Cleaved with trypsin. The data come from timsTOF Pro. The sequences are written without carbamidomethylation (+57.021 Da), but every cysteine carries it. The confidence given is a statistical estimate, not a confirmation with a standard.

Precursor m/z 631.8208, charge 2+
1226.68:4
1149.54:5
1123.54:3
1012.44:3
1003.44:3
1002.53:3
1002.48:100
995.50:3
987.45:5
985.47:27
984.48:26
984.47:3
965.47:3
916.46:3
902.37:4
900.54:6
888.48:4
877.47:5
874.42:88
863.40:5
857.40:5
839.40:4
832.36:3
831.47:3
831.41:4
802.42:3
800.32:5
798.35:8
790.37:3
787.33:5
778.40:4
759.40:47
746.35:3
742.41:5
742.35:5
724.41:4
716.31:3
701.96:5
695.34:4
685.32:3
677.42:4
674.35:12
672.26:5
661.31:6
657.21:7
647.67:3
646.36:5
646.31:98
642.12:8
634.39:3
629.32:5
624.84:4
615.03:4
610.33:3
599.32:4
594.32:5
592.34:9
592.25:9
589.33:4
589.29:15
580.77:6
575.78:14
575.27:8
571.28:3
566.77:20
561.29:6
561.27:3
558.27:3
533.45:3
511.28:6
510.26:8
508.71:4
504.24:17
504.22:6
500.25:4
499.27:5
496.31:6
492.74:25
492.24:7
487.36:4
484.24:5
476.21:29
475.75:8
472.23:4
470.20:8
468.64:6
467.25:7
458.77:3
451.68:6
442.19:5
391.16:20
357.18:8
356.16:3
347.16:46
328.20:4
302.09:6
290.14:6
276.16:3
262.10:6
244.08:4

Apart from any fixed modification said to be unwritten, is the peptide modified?
No, there is none to report.

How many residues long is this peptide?
11 amino acid residues.

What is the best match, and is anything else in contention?
1. LFQDLGIEGDR [near certain]

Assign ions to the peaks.
y2 290.14, internal EGD 302.09, y3 347.16, internal QDL 357.18, internal FQD 391.16, y4 476.21, y9-H2O^2 492.74, b4 504.24, y10-NH3^2 566.77, y5-H2O 571.28, y5 589.29, b5-H2O 599.32, y6 646.31, b6 674.35, y7 759.40, y8-NH3 857.40, y8 874.42, a8 888.48, b8 916.46, y9-H2O 984.48, y9-NH3 985.47, y9 1002.48, y10 1149.54

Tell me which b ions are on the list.
b4, b6 and b8.

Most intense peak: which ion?
The peak at m/z 1002.48 is the ion y9, which here means the last 9 residues (QDLGIEGDR), charge 1+.

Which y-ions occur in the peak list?
y2, y3, y4, y5, y6, y7, y8, y9 and y10.

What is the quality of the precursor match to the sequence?
theoretical_mz=631.8224; error=-2.5 ppm.